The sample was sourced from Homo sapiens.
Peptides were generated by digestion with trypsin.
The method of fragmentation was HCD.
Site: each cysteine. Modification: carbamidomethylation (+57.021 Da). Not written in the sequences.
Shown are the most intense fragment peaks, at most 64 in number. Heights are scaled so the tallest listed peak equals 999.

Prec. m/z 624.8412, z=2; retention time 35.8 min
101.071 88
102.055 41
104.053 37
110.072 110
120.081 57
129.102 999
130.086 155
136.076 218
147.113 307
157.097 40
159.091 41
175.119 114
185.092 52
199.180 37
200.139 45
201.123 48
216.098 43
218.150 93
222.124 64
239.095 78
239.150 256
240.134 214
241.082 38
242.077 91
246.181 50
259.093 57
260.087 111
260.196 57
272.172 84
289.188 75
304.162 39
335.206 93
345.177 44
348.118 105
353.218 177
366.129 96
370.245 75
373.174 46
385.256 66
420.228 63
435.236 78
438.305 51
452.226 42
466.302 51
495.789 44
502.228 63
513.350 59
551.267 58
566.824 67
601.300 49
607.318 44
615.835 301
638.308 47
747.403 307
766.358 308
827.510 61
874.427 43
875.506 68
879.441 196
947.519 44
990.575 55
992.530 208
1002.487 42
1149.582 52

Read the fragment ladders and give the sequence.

For precursor m/z 624.8412 and charge 2+: neutral mass 1247.668 Da.

The y series goes from the C-terminus, and its starting value is water plus a proton (19.018):
y1 147.113: +128.095 = K
y2 218.150: +71.037 = A
y3 289.188: +71.038 = A
y4 420.228: +131.040 = M
y5 551.267: +131.039 = M
y7 766.358: +215.091 = maybe N + T, or Q + S; order not shown
y8 879.441: +113.083 = L/I
y9 992.530: +113.089 = L/I
Taking the last y ion from MH+ leaves 256.15 = maybe K + Q; order not shown

Together the steps give <256.15>LL<215.091>MMAAK, with each open stretch written as its mass. Mass does not tell L from I, so L stands for either.

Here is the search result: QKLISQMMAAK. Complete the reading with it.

- QK: calculated 256.154, observed 256.15
- SQ: calculated 215.091, observed 215.091
Whole peptide: calculated 1247.673 Da, measured 1247.668.

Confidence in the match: 0.99
Ion assignments:
y1	147.113
y2	218.150
y3	289.188
y4	420.228
y5	551.267
y7	766.358
y8	879.441
y9	992.530
b3	370.245
y1-H2O	129.102
y1-NH3	130.086
y2-H2O	200.139
y2-NH3	201.123
b2-H2O	239.150
b2-NH3	240.134
b3-NH3	353.218
b4-NH3	466.302
a1	101.071
prec-H2O++	615.835
imm. M	104.053